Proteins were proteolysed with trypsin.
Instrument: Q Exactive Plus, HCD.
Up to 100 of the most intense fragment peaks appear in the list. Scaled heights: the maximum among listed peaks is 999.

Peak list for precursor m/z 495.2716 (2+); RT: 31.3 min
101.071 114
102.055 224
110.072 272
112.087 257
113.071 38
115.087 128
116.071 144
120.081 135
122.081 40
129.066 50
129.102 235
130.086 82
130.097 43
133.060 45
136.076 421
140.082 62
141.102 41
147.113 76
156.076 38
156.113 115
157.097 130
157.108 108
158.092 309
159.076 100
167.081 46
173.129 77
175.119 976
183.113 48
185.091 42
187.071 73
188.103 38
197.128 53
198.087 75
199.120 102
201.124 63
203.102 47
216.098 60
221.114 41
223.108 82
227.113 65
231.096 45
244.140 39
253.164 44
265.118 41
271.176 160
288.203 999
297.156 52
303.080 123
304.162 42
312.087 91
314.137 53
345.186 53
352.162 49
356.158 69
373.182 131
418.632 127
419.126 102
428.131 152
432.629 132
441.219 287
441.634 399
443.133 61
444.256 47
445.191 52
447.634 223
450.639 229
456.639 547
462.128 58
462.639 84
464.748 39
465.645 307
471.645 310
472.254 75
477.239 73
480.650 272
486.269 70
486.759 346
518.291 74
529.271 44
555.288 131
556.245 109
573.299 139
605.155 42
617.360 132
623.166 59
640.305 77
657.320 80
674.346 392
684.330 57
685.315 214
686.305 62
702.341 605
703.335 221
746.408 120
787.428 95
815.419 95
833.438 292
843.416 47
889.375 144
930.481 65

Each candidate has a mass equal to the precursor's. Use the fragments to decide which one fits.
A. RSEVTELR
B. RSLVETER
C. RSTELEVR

A, i.e. RSEVTELR.

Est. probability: 99%
Labelled peaks:
- 102.06: imm. E
- 112.09: imm. R-NH3
- 157.11: y(1)-H2O
- 158.09: y(1)-NH3
- 175.12: y(1)
- 227.11: b(2)-NH3
- 244.14: b(2)
- 271.18: y(2)-NH3
- 288.20: y(2)
- 345.19: a(3)
- 356.16: b(3)-NH3
- 373.18: b(3)
- 444.26: a(4)
- 472.25: b(4)
- 486.27: prec-H2O++
- 486.76: prec-NH3++
- 518.29: y(4)
- 555.29: b(5)-H2O
- 573.30: b(5)
- 617.36: y(5)
- 674.35: a(6)
- 684.33: b(6)-H2O
- 685.32: b(6)-NH3
- 702.34: b(6)
- 746.41: y(6)
- 787.43: a(7)
- 815.42: b(7)
- 833.44: y(7)